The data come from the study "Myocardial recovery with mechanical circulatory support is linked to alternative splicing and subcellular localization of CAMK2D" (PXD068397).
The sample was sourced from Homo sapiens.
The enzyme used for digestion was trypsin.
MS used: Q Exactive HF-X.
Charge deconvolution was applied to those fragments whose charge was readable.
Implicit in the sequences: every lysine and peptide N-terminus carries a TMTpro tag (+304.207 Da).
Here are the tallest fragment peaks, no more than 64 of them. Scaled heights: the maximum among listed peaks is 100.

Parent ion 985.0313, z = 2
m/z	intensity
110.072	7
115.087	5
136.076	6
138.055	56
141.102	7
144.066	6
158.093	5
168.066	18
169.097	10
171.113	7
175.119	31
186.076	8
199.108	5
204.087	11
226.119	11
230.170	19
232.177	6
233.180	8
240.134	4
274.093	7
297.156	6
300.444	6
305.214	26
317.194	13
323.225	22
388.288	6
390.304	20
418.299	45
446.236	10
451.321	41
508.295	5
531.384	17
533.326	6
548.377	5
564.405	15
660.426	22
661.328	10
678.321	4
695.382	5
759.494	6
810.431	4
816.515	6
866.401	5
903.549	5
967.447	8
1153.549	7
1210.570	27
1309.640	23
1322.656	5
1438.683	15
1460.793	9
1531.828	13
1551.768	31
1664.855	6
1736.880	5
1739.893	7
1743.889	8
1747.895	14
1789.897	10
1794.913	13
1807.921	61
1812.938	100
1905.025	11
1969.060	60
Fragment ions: 175.119 y1+; 317.194 y3+; 446.236 y4+; 866.401 y7+; 967.447 y8+; 1153.549 y10+; 1210.570 y11+; 1309.640 y12+; 1438.683 y13+; 1551.768 y14+; 418.299 b1+; 531.384 b2+; 660.426 b3+; 759.494 b4+; 816.515 b5+; 903.549 b6+; 158.093 y1-NH3+; 390.304 a1+; 1969.060 precursor+; 136.076 Y immonium; 305.214 cleaved tag
Peptide matches:
- LLEVGSVTYQEEAAR | 0.99
Matched intensity: 40%
Cleavages seen: 11 of 14
Protein match: Rho guanine nucleotide exchange factor 37 (ARHGEF37, A1IGU5)